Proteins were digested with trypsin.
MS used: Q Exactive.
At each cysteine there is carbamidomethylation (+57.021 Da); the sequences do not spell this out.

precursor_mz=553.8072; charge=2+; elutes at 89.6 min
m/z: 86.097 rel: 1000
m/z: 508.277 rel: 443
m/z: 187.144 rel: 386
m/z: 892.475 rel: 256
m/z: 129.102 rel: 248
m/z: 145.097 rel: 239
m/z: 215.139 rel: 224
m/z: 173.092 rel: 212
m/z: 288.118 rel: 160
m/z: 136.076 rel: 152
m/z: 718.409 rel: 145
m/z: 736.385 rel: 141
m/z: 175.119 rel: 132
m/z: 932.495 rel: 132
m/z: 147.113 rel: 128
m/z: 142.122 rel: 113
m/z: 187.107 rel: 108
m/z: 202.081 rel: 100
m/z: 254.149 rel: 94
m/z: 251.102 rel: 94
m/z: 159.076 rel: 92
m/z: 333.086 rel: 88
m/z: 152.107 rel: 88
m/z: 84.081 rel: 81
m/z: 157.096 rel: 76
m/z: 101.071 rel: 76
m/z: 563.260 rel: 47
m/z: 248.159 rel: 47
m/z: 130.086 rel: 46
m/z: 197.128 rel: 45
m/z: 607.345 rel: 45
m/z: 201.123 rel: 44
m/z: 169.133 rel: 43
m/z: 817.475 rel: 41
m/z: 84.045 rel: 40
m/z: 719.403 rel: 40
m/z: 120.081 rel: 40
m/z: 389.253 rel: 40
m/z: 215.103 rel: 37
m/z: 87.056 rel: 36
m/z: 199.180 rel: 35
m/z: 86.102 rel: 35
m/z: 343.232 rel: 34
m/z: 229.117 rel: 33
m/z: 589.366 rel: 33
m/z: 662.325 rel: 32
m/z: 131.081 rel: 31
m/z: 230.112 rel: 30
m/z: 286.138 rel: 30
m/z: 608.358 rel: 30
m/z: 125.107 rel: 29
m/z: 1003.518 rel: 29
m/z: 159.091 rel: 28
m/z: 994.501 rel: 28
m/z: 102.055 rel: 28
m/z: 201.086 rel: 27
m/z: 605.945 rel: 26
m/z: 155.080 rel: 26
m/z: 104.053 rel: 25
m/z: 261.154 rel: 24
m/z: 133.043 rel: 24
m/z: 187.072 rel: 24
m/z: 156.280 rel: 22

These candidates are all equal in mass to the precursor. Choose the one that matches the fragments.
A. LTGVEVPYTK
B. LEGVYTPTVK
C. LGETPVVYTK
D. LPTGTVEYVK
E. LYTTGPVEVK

A.

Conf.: 99%
Labelled peaks:
84.045,immonium E-H2O
84.081,immonium K-NH3
86.097,immonium L/I
102.055,immonium E
129.102,y1-H2O
130.086,y1-NH3
131.081,int(TG-CO)
136.076,immonium Y
147.113,y1
157.096,int(GV)
159.076,int(TG)
187.144,a2
197.128,b2-H2O
201.123,int(VE-CO)
215.139,b2
229.117,int(VE)
248.159,y2
254.149,b3-H2O
286.138,int(GVE)
508.277,y4
607.345,y5
736.385,y6
892.475,y8